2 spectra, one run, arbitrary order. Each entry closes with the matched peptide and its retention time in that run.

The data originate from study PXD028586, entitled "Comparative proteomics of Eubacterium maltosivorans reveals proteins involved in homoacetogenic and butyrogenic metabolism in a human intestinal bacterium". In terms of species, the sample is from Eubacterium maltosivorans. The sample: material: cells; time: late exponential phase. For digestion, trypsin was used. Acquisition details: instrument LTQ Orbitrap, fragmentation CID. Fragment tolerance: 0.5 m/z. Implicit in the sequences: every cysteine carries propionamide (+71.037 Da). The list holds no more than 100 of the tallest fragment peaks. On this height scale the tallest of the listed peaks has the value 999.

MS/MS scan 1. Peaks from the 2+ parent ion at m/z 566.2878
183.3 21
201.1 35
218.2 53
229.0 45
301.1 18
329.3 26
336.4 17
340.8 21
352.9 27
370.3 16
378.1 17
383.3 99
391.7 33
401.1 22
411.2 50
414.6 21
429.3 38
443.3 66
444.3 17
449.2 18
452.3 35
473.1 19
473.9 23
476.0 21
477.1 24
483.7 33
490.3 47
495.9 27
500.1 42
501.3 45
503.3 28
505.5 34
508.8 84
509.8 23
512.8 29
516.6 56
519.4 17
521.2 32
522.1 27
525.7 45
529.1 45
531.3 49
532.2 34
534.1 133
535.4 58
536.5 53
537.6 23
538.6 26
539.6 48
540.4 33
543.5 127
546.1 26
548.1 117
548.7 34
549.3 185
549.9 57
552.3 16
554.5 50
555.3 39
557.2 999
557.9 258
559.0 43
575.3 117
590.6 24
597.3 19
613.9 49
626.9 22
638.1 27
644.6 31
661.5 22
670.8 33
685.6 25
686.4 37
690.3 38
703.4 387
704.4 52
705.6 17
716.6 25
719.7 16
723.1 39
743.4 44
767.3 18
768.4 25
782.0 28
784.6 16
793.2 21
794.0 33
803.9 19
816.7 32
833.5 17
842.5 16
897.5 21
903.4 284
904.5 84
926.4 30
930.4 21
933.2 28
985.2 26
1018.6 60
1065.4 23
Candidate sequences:
#1 IDSIQNNEAK | very strong, 99%
Annotated peaks: y2 = 218.2; b2 = 229.0; b4-H2O = 411.2; b4 = 429.3; y5 = 575.3; y6 = 703.4; y6 13C = 704.4; b7-NH3 = 768.4; b8-NH3 = 897.5; y8 = 903.4; y8 13C = 904.5; y9 = 1018.6
Eluted at 9.8 min

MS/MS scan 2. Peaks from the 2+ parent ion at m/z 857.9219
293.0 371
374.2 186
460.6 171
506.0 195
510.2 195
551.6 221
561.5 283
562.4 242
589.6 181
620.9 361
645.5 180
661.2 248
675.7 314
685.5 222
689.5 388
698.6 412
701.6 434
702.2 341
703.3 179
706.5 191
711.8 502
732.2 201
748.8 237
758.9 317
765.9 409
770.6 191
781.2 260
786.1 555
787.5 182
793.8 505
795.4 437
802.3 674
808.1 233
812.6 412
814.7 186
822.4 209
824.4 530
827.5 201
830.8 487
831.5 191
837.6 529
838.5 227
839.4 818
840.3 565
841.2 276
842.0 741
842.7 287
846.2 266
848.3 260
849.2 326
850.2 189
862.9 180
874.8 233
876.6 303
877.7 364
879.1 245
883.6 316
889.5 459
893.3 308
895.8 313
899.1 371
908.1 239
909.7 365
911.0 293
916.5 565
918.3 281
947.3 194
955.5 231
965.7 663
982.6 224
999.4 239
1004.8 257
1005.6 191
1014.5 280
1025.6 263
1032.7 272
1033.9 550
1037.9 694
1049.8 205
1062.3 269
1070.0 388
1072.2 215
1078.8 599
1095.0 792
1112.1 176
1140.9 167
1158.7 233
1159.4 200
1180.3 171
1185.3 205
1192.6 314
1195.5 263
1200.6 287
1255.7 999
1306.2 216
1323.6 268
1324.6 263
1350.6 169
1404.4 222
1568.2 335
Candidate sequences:
#1 YEVNDEYIQTLAEK | strong, 90%
Annotated peaks: b2 = 293.0; b3-H2O = 374.2; y4 = 460.6; y5 = 561.5; y6 = 689.5; y7 = 802.3; prec-H2O++ = 849.2; y8 = 965.7; y9 = 1095.0; b10 = 1255.7; y11 = 1323.6; y11 13C = 1324.6
Eluted at 88.8 min